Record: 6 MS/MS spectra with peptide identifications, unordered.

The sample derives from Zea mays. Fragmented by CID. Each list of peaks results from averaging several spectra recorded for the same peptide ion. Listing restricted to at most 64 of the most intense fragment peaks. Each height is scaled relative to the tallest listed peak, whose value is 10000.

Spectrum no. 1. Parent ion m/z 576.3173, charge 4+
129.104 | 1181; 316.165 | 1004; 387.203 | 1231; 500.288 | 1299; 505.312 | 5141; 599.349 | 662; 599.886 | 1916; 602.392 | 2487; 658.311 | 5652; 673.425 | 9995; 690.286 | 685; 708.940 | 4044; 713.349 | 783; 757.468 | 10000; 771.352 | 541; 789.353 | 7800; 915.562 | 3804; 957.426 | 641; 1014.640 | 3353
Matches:
  VKDEEGMPAFALVNKATGLAIK - highly likely, 90%
Formula: C103H172N26O31S
Annotated peaks:
129.104 | 1181 "y1-18"; 316.165 | 1004 "internal PAF"; 387.203 | 1231 "internal PAFA"; 500.288 | 1299 "internal PAFAL"; 505.312 | 5141 "y15^3"; 599.349 | 662 "n/a"; 599.886 | 1916 "y12^2"; 602.392 | 2487 "y6"; 658.311 | 5652 "b6"; 673.425 | 9995 "y7"; 690.286 | 685 "n/a"; 708.940 | 4044 "y14^2"; 713.349 | 783 "n/a"; 757.468 | 10000 "y15^2"; 771.352 | 541 "n/a"; 789.353 | 7800 "b7"; 915.562 | 3804 "y9"; 957.426 | 641 "n/a"; 1014.640 | 3353 "y10"

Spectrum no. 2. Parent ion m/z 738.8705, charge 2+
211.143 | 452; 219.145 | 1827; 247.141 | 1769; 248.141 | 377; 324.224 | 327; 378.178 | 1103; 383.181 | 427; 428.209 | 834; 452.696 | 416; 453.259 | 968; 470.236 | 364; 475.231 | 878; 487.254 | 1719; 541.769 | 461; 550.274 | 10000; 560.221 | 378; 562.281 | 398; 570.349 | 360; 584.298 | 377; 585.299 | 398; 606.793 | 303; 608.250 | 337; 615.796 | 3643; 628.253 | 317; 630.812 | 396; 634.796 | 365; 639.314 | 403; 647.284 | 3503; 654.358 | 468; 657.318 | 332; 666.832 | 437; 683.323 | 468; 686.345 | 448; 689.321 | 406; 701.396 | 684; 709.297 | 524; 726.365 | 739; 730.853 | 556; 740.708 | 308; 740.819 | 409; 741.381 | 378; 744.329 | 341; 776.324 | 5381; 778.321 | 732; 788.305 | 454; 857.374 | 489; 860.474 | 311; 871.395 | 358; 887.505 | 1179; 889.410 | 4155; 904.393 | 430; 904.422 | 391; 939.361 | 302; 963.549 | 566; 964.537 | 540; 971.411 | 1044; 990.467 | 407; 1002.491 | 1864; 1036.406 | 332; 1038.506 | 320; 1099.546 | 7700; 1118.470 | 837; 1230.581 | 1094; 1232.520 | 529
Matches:
  VFMPLIEC[Carbamidomethyl]PSQR - almost certain, 99%
Formula: C65H105N17O18S2
Annotated peaks:
211.143 | 452 "internal PL"; 219.145 | 1827 "a2"; 247.141 | 1769 "b2"; 248.141 | 377 "b2 M+1"; 324.224 | 327 "internal PLI"; 378.178 | 1103 "b3"; 383.181 | 427 "n/a"; 428.209 | 834 "n/a"; 452.696 | 416 "n/a"; 453.259 | 968 "internal PLIE"; 470.236 | 364 "n/a"; 475.231 | 878 "b4"; 487.254 | 1719 "y4"; 541.769 | 461 "n/a"; 550.274 | 10000 "y9^2"; 560.221 | 378 "n/a"; 562.281 | 398 "n/a"; 570.349 | 360 "n/a"; 584.298 | 377 "n/a"; 585.299 | 398 "n/a"; 606.793 | 303 "y10-18^2"; 608.250 | 337 "n/a"; 615.796 | 3643 "y10^2"; 628.253 | 317 "n/a"; 630.812 | 396 "n/a"; 634.796 | 365 "n/a"; 639.314 | 403 "n/a"; 647.284 | 3503 "y5"; 654.358 | 468 "n/a"; 657.318 | 332 "n/a"; 666.832 | 437 "n/a"; 683.323 | 468 "n/a"; 686.345 | 448 "n/a"; 689.321 | 406 "y11^2"; 701.396 | 684 "b6"; 709.297 | 524 "n/a"; 726.365 | 739 "n/a"; 730.853 | 556 "n/a"; 740.708 | 308 "n/a"; 740.819 | 409 "n/a"; 741.381 | 378 "n/a"; 744.329 | 341 "n/a"; 776.324 | 5381 "y6"; 778.321 | 732 "n/a"; 788.305 | 454 "n/a"; 857.374 | 489 "n/a"; 860.474 | 311 "n/a"; 871.395 | 358 "y7-18"; 887.505 | 1179 "n/a"; 889.410 | 4155 "y7"; 904.393 | 430 "n/a"; 904.422 | 391 "n/a"; 939.361 | 302 "n/a"; 963.549 | 566 "n/a"; 964.537 | 540 "n/a"; 971.411 | 1044 "n/a"; 990.467 | 407 "b8"; 1002.491 | 1864 "y8"; 1036.406 | 332 "n/a"; 1038.506 | 320 "n/a"; 1099.546 | 7700 "y9"; 1118.470 | 837 "n/a"; 1230.581 | 1094 "y10"; 1232.520 | 529 "n/a"

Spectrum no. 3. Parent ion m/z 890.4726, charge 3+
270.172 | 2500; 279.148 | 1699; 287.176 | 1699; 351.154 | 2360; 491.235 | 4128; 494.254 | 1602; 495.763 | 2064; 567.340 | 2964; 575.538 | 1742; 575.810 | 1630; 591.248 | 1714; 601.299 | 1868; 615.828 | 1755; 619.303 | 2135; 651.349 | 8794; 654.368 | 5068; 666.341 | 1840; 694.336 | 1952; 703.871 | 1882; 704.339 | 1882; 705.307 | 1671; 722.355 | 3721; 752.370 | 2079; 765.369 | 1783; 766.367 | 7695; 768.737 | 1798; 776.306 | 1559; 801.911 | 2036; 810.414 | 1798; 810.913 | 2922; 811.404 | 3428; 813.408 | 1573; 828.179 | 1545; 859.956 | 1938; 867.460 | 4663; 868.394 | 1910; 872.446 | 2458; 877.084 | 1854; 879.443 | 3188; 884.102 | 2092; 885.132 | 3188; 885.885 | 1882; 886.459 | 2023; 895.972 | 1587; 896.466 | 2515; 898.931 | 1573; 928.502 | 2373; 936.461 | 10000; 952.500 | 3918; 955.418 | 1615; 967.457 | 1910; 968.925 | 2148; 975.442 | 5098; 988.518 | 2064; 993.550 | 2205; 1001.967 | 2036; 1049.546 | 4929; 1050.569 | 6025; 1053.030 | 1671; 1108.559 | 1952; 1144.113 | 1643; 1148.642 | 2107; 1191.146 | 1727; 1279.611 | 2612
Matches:
  VVGPTLSPELGPTASDVLGLFQGETGK - highly likely, 90%
Formula: C119H193N29O40
Annotated peaks:
270.172 | 2500 "n/a"; 279.148 | 1699 "n/a"; 287.176 | 1699 "n/a"; 351.154 | 2360 "n/a"; 491.235 | 4128 "y5"; 494.254 | 1602 "internal PELGP"; 495.763 | 2064 "n/a"; 567.340 | 2964 "b6"; 575.538 | 1742 "n/a"; 575.810 | 1630 "n/a"; 591.248 | 1714 "n/a"; 601.299 | 1868 "y6-18"; 615.828 | 1755 "n/a"; 619.303 | 2135 "y6"; 651.349 | 8794 "n/a"; 654.368 | 5068 "b7"; 666.341 | 1840 "n/a"; 694.336 | 1952 "n/a"; 703.871 | 1882 "n/a"; 704.339 | 1882 "n/a"; 705.307 | 1671 "n/a"; 722.355 | 3721 "n/a"; 752.370 | 2079 "n/a"; 765.369 | 1783 "n/a"; 766.367 | 7695 "y7"; 768.737 | 1798 "n/a"; 776.306 | 1559 "n/a"; 801.911 | 2036 "y16-17^2"; 810.414 | 1798 "y16^2"; 810.913 | 2922 "y16^2 M+1"; 811.404 | 3428 "y16^2 M+2"; 813.408 | 1573 "n/a"; 828.179 | 1545 "n/a"; 859.956 | 1938 "n/a"; 867.460 | 4663 "n/a"; 868.394 | 1910 "n/a"; 872.446 | 2458 "n/a"; 877.084 | 1854 "n/a"; 879.443 | 3188 "y8"; 884.102 | 2092 "n/a"; 885.132 | 3188 "n/a"; 885.885 | 1882 "n/a"; 886.459 | 2023 "y18-18^2"; 895.972 | 1587 "n/a"; 896.466 | 2515 "n/a"; 898.931 | 1573 "n/a"; 928.502 | 2373 "n/a"; 936.461 | 10000 "y9"; 952.500 | 3918 "n/a"; 955.418 | 1615 "n/a"; 967.457 | 1910 "n/a"; 968.925 | 2148 "n/a"; 975.442 | 5098 "n/a"; 988.518 | 2064 "n/a"; 993.550 | 2205 "b10"; 1001.967 | 2036 "n/a"; 1049.546 | 4929 "y10"; 1050.569 | 6025 "b11"; 1053.030 | 1671 "n/a"; 1108.559 | 1952 "y22^2"; 1144.113 | 1643 "n/a"; 1148.642 | 2107 "y11"; 1191.146 | 1727 "n/a"; 1279.611 | 2612 "n/a"

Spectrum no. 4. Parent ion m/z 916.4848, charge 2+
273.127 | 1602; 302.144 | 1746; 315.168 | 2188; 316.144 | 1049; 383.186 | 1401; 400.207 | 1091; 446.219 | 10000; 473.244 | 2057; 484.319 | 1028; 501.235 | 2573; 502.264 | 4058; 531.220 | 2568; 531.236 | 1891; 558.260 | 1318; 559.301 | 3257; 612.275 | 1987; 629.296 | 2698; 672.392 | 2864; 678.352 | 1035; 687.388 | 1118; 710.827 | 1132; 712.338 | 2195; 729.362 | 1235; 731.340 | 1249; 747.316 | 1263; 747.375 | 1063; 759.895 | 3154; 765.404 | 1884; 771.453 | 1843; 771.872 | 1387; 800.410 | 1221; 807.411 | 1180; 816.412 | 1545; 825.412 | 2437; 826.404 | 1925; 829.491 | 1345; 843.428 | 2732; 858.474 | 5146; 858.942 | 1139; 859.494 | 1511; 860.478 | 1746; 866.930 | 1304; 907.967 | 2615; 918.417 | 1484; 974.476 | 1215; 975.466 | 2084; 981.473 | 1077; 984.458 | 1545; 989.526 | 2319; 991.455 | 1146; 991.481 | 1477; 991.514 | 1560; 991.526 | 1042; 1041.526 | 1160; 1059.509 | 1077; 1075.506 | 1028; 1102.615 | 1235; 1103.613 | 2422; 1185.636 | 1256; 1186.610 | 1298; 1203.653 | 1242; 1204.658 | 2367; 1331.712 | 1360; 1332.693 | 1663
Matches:
  VTNWGATLMSVILPDSK - almost certain, 99%
Formula: C82H134N20O25S
Annotated peaks:
273.127 | 1602 "n/a"; 302.144 | 1746 "n/a"; 315.168 | 2188 "b3"; 316.144 | 1049 "n/a"; 383.186 | 1401 "n/a"; 400.207 | 1091 "n/a"; 446.219 | 10000 "y4"; 473.244 | 2057 "a4"; 484.319 | 1028 "n/a"; 501.235 | 2573 "b4"; 502.264 | 4058 "n/a"; 531.220 | 2568 "n/a"; 531.236 | 1891 "n/a"; 558.260 | 1318 "b5"; 559.301 | 3257 "y5"; 612.275 | 1987 "b6-17"; 629.296 | 2698 "b6"; 672.392 | 2864 "y6"; 678.352 | 1035 "n/a"; 687.388 | 1118 "n/a"; 710.827 | 1132 "n/a"; 712.338 | 2195 "b7-18"; 729.362 | 1235 "n/a"; 731.340 | 1249 "n/a"; 747.316 | 1263 "n/a"; 747.375 | 1063 "n/a"; 759.895 | 3154 "n/a"; 765.404 | 1884 "n/a"; 771.453 | 1843 "y7"; 771.872 | 1387 "n/a"; 800.410 | 1221 "n/a"; 807.411 | 1180 "y15-18^2"; 816.412 | 1545 "y15^2"; 825.412 | 2437 "b8-18"; 826.404 | 1925 "b8-17"; 829.491 | 1345 "n/a"; 843.428 | 2732 "b8"; 858.474 | 5146 "y8"; 858.942 | 1139 "n/a"; 859.494 | 1511 "n/a"; 860.478 | 1746 "n/a"; 866.930 | 1304 "y16^2"; 907.967 | 2615 "prec-17^2"; 918.417 | 1484 "n/a"; 974.476 | 1215 "b9"; 975.466 | 2084 "n/a"; 981.473 | 1077 "n/a"; 984.458 | 1545 "n/a"; 989.526 | 2319 "y9"; 991.455 | 1146 "n/a"; 991.481 | 1477 "n/a"; 991.514 | 1560 "n/a"; 991.526 | 1042 "n/a"; 1041.526 | 1160 "n/a"; 1059.509 | 1077 "n/a"; 1075.506 | 1028 "n/a"; 1102.615 | 1235 "y10"; 1103.613 | 2422 "n/a"; 1185.636 | 1256 "y11-18"; 1186.610 | 1298 "y11-17"; 1203.653 | 1242 "y11"; 1204.658 | 2367 "n/a"; 1331.712 | 1360 "y13"; 1332.693 | 1663 "y13 M+1"

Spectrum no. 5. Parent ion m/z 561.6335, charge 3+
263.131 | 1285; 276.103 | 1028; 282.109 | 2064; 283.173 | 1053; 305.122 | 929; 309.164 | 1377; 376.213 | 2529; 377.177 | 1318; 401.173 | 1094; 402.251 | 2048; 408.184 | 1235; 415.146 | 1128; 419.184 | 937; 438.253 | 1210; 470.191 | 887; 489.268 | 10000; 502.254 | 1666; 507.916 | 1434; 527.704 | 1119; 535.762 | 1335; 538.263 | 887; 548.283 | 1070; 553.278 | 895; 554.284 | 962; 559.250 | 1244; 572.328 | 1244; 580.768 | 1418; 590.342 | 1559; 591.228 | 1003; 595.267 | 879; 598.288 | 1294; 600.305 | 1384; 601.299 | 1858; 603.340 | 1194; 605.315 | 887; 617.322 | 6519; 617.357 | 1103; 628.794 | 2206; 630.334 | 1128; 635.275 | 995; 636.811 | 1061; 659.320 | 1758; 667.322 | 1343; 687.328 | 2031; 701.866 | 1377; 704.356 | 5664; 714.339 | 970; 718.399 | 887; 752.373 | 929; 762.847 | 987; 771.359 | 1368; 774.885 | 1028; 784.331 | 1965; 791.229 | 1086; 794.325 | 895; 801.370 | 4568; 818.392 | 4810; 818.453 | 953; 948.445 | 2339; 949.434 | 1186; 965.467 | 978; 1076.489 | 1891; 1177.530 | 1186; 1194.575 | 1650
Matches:
  VYILTQFNSQSLNR - almost certain, 99%
Formula: C75H119N21O23
Annotated peaks:
263.131 | 1285 "b2"; 276.103 | 1028 "n/a"; 282.109 | 2064 "n/a"; 283.173 | 1053 "n/a"; 305.122 | 929 "n/a"; 309.164 | 1377 "y5^2"; 376.213 | 2529 "b3"; 377.177 | 1318 "internal TQF"; 401.173 | 1094 "n/a"; 402.251 | 2048 "n/a"; 408.184 | 1235 "n/a"; 415.146 | 1128 "n/a"; 419.184 | 937 "n/a"; 438.253 | 1210 "n/a"; 470.191 | 887 "n/a"; 489.268 | 10000 "y4"; 502.254 | 1666 "n/a"; 507.916 | 1434 "n/a"; 527.704 | 1119 "n/a"; 535.762 | 1335 "n/a"; 538.263 | 887 "y9-18^2"; 548.283 | 1070 "n/a"; 553.278 | 895 "n/a"; 554.284 | 962 "n/a"; 559.250 | 1244 "n/a"; 572.328 | 1244 "b5-18"; 580.768 | 1418 "n/a"; 590.342 | 1559 "b5"; 591.228 | 1003 "n/a"; 595.267 | 879 "n/a"; 598.288 | 1294 "n/a"; 600.305 | 1384 "y5-17"; 601.299 | 1858 "n/a"; 603.340 | 1194 "n/a"; 605.315 | 887 "n/a"; 617.322 | 6519 "y5"; 617.357 | 1103 "n/a"; 628.794 | 2206 "n/a"; 630.334 | 1128 "n/a"; 635.275 | 995 "n/a"; 636.811 | 1061 "n/a"; 659.320 | 1758 "n/a"; 667.322 | 1343 "n/a"; 687.328 | 2031 "y6-17"; 701.866 | 1377 "y12-18^2"; 704.356 | 5664 "y6"; 714.339 | 970 "n/a"; 718.399 | 887 "b6"; 752.373 | 929 "n/a"; 762.847 | 987 "n/a"; 771.359 | 1368 "n/a"; 774.885 | 1028 "n/a"; 784.331 | 1965 "n/a"; 791.229 | 1086 "n/a"; 794.325 | 895 "n/a"; 801.370 | 4568 "y7-17"; 818.392 | 4810 "y7"; 818.453 | 953 "n/a"; 948.445 | 2339 "y8-17"; 949.434 | 1186 "y8-17 M+1"; 965.467 | 978 "y8"; 1076.489 | 1891 "y9-17"; 1177.530 | 1186 "y10-17"; 1194.575 | 1650 "b10"

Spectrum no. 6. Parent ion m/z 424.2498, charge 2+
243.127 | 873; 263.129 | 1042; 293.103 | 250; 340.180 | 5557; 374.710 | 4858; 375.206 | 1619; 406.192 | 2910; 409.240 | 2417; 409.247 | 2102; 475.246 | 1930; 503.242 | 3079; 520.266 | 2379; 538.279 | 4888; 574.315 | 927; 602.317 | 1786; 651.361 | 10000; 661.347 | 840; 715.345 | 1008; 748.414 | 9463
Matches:
  VPLEYVK - almost certain, 99%
Formula: C41H66N8O11
Annotated peaks:
243.127 | 873 "internal LE"; 263.129 | 1042 "n/a"; 293.103 | 250 "n/a"; 340.180 | 5557 "internal PLE"; 374.710 | 4858 "y6^2"; 375.206 | 1619 "y6^2 M+1"; 406.192 | 2910 "internal LEY"; 409.240 | 2417 "y3"; 409.247 | 2102 "n/a"; 475.246 | 1930 "n/a"; 503.242 | 3079 "internal PLEY"; 520.266 | 2379 "y4-18"; 538.279 | 4888 "y4"; 574.315 | 927 "n/a"; 602.317 | 1786 "internal PLEYV"; 651.361 | 10000 "y5"; 661.347 | 840 "n/a"; 715.345 | 1008 "n/a"; 748.414 | 9463 "y6"